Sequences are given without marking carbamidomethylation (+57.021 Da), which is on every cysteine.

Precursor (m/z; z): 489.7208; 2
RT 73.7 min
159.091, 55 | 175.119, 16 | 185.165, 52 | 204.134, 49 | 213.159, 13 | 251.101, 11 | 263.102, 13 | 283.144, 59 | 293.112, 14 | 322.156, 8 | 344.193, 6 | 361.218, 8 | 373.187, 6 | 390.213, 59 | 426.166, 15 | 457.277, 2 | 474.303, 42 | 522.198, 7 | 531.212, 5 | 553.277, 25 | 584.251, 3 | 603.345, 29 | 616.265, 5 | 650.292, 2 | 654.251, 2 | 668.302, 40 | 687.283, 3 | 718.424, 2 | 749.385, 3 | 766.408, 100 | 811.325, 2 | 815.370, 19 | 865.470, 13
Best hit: YFDYWGK (0.99)
Modified residues: none | Chemical formula: C50H59N9O12 | Monoisotopic mass: 977.4283 Da | Intensity explained: 51% | Bond coverage: 5 of 6 | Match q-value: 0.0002 | Protein: LOW QUALITY PROTEIN: uncharacterized protein (LOC106601675, A0ABM3EK03) | Species: Salmo salar | Precursor neutral mass: 977.427 Da | Specificity: one end was not made by the enzyme | Stretches of unproven order: G6-K7
Peaks accounted for: 283.144 -> a2, 390.213 -> y3, 159.091 -> imm W, 204.134 -> y2, 668.302 -> y5, 553.277 -> y4, 815.370 -> y6, 426.166 -> b3, 263.102 -> int. FD, 522.198 -> int. DYWG, 373.187 -> y3-17, 650.292 -> y5-18

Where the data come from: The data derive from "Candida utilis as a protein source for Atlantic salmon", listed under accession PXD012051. Source organism: Salmo salar. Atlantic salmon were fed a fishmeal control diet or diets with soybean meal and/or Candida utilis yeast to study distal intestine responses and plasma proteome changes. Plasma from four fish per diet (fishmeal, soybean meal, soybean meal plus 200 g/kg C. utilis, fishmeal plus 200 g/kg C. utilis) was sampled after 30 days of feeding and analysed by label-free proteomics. Plasma diluted to 40 µg protein, in-solution trypsin digestion, ZipTip C18 cleanup; nanoLC on 50 cm Acclaim PepMap C18 coupled to Q Exactive, DDA top-10 HCD, label-free MS1 quantification with MaxQuant. The sample: material: blood plasma. The proteins were cleaved with trypsin. Acquisition instrument: Q Exactive.